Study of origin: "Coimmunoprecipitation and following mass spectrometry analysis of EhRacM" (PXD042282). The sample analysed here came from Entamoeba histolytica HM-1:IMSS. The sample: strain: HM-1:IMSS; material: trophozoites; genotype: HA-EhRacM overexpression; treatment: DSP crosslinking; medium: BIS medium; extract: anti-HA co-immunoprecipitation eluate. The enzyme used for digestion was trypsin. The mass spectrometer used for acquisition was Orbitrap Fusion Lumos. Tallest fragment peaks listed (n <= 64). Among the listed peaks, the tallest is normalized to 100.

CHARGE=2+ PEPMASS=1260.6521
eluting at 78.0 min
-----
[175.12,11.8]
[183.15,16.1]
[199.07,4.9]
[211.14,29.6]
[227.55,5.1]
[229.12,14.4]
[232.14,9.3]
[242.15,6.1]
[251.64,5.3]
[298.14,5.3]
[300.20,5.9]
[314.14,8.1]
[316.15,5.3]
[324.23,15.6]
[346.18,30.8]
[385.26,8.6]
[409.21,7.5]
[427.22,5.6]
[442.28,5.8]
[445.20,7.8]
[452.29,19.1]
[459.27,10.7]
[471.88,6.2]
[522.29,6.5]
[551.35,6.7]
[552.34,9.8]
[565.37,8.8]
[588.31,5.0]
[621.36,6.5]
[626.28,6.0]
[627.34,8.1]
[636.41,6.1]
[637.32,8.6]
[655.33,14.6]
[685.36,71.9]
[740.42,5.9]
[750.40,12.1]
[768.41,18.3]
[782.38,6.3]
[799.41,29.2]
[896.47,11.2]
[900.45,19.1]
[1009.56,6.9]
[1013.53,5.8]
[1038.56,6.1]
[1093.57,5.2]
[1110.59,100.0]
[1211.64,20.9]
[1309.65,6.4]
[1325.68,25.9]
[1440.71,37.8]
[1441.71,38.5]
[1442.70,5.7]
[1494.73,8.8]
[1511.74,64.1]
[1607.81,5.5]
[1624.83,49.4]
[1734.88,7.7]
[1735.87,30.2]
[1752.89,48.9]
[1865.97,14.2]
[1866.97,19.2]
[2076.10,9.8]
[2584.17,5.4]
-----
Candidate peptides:
1. VESEPLIQLADNTPLTNPEINGR, 99%
Error: +1.2 ppm | Matched intensity: 91% | Bond coverage: 20 of 22
Peak assignments:
-----
[175.12,11.8] y1+
[183.15,16.1] PL-CO internal
[199.07,4.9] ?
[211.14,29.6] PL internal
[227.55,5.1] ?
[229.12,14.4] b2+
[232.14,9.3] y2+
[242.15,6.1] IQ internal
[251.64,5.3] ?
[298.14,5.3] b3-H2O+
[300.20,5.9] ?
[314.14,8.1] SEP internal
[316.15,5.3] b3+
[324.23,15.6] PLI internal
[346.18,30.8] y3+
[385.26,8.6] ?
[409.21,7.5] ?
[427.22,5.6] SEPL internal
[442.28,5.8] ?
[445.20,7.8] b4+
[452.29,19.1] PLIQ internal
[459.27,10.7] y4+
[471.88,6.2] ?
[522.29,6.5] ?
[551.35,6.7] ?
[552.34,9.8] ?
[565.37,8.8] PLIQL internal
[588.31,5.0] y5+
[621.36,6.5] ?
[626.28,6.0] ?
[627.34,8.1] a6+
[636.41,6.1] PLIQLA internal
[637.32,8.6] b6-H2O+
[655.33,14.6] b6+
[685.36,71.9] y6+
[740.42,5.9] a7+
[750.40,12.1] b7-H2O+
[768.41,18.3] b7+
[782.38,6.3] y7-NH3+
[799.41,29.2] y7+
[896.47,11.2] b8+
[900.45,19.1] y8+
[1009.56,6.9] b9+
[1013.53,5.8] y9+
[1038.56,6.1] y19++
[1093.57,5.2] y10-NH3+
[1110.59,100.0] y10+
[1211.64,20.9] y11+
[1309.65,6.4] b12+
[1325.68,25.9] y12+
[1440.71,37.8] y13+
[1441.71,38.5] y13+ isotope
[1442.70,5.7] ?
[1494.73,8.8] y14-NH3+
[1511.74,64.1] y14+
[1607.81,5.5] y15-NH3+
[1624.83,49.4] y15+
[1734.88,7.7] y16-H2O+
[1735.87,30.2] y16-NH3+
[1752.89,48.9] y16+
[1865.97,14.2] y17+
[1866.97,19.2] y17+ isotope
[2076.10,9.8] y19+
[2584.17,5.4] ?
-----